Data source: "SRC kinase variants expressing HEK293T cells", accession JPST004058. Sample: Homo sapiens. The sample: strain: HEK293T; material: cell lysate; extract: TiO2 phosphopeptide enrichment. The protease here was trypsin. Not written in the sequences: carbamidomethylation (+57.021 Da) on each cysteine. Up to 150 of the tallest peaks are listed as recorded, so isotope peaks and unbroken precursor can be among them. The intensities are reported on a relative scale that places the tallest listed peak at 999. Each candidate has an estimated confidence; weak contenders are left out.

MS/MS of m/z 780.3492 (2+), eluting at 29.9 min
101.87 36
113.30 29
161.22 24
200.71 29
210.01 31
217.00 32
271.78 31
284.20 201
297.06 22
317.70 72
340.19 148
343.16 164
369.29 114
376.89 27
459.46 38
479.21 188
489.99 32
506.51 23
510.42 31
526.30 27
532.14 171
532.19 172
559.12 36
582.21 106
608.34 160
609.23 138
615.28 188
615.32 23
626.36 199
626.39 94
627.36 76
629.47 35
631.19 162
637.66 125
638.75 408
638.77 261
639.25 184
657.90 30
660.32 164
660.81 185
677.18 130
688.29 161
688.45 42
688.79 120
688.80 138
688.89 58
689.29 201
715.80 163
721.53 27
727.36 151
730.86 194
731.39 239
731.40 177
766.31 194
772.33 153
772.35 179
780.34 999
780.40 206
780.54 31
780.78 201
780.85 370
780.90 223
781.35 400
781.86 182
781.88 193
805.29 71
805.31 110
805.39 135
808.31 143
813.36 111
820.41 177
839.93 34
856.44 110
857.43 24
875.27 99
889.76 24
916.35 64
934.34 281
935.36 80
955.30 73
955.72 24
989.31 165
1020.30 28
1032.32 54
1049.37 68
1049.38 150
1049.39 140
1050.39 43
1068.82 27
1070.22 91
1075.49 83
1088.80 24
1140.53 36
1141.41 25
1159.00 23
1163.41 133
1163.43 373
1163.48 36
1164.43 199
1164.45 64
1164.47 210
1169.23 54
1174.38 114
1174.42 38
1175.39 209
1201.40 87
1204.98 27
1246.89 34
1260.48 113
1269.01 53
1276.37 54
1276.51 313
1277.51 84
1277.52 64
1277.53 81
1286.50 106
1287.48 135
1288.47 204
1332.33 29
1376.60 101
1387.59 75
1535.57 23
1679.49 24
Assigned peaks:
* 284.20 = b3
* 343.16 = IND internal
* 582.21 = y8^2
* 608.34 = b6-H2O
* 626.36 = b6
* 638.75 = y9^2
* 639.25 = y9^2+i
* 688.29 = y10^2
* 688.79 = y10^2+i
* 688.80 = y10^2+i
* 689.29 = y10^2+2i
* 805.31 = y5
* 916.35 = y6-H2O
* 934.34 = y6
* 1049.38 = y7
* 1050.39 = y7+i
* 1141.41 = b9-NH3
* 1163.41 = y8
* 1276.51 = y9
* 1277.51 = y9+i
* 1277.52 = y9+i
* 1286.50 = b10
Likeliest peptide: ALVINDECY(+79.97)QVR
Probability: 99%
Mods: phosphorylation on Y9; Error: -0.8 ppm; Share of listed intensity explained: 23%; Cleavages seen: 7 of 11; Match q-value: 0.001; Source protein: Sister chromatid cohesion protein PDS5 homolog A (PDS5A, Q29RF7); Residues: 918-929; Observed mass: 1558.684 Da